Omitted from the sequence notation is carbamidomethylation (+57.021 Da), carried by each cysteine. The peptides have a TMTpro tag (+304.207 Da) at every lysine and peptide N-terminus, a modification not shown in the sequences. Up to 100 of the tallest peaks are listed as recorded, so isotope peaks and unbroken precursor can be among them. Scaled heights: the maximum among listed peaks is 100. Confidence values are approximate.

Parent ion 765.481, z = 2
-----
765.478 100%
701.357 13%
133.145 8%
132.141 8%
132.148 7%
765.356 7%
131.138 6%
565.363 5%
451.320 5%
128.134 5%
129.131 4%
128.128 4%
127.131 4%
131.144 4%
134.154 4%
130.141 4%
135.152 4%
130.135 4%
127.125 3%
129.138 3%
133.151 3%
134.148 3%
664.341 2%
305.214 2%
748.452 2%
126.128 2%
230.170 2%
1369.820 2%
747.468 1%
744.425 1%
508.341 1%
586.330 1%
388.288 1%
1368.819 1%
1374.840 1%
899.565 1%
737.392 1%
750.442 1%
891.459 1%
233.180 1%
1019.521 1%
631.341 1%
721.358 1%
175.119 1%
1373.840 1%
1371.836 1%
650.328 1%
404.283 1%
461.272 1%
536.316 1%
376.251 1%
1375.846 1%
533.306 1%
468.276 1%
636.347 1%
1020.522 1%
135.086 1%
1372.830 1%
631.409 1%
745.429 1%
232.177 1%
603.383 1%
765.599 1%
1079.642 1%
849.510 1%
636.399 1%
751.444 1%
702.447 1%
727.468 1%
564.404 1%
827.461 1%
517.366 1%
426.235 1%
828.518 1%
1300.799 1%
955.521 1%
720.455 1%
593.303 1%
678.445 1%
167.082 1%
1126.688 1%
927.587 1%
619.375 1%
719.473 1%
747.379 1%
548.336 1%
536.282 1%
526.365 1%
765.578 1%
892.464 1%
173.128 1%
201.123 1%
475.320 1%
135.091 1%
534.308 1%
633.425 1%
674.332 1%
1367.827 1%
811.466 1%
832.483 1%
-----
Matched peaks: 126.128: reporter | 127.125: reporter | 127.131: reporter | 128.128: reporter | 128.134: reporter | 129.131: reporter | 129.138: reporter | 130.135: reporter | 130.141: reporter | 131.138: reporter | 131.144: reporter | 132.141: reporter | 132.148: reporter | 133.145: reporter | 133.151: reporter | 134.148: reporter | 134.154: reporter | 135.152: reporter | 305.214: intact tag | 451.320: y_1 | 475.320: b_2 | 564.404: y_2 | 603.383: b_3 | 702.447: b_4 | 727.468: y_3 | 765.478: p²⁺ | 828.518: y_4 | 927.587: y_5 | 1079.642: b_7
Match: GLQVTYLK, very likely
Elemental formula: C59[13C]14H122N12[15N]4O18; Monoisotopic mass: 1528.9474 Da; Matched intensity: 73%; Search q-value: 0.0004; From protein: ArfGAP with dual PH domains 1 (Adap1, E9PY16); Location: 194-201; Measured neutral mass: 1528.947 Da; Termini: one end was not made by the enzyme

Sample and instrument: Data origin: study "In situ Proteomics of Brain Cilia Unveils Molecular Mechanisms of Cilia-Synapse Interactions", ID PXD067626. Source species: Mus musculus. Sample conditions: extract: streptavidin-enriched biotinylated proteins; fraction: fraction 10. Protease used: trypsin. Precursors were fragmented using HCD.